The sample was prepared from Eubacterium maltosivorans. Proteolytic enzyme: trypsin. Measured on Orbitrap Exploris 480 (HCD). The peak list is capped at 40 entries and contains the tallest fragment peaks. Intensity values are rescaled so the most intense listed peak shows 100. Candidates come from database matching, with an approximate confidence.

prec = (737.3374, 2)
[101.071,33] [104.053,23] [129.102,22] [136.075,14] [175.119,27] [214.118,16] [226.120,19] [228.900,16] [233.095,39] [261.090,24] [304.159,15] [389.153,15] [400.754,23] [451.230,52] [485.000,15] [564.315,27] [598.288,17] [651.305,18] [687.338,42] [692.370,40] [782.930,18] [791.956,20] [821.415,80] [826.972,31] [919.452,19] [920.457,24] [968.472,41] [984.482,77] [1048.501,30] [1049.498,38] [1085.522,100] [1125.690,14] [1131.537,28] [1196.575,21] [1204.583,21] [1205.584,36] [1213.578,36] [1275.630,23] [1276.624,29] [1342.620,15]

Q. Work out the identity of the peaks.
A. 175.119 y1 +R; 304.159 y2 +E; 451.230 y3 +F; 564.315 y4 +I; 692.370 y5 +Q; 821.415 y6 +E; 984.482 y7 +Y; 1085.522 y8 +T; 1213.578 y9 +Q; 1342.620 y10 +E; 261.090 b2 +ME; 389.153 b3 +Q; 1196.575 y9-NH3; 598.288 y9-H2O++; 233.095 a2; 101.071 Q immonium; 104.053 M immonium; 136.075 Y immonium

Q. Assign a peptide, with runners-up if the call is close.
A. MEQTYEQIFER (99%)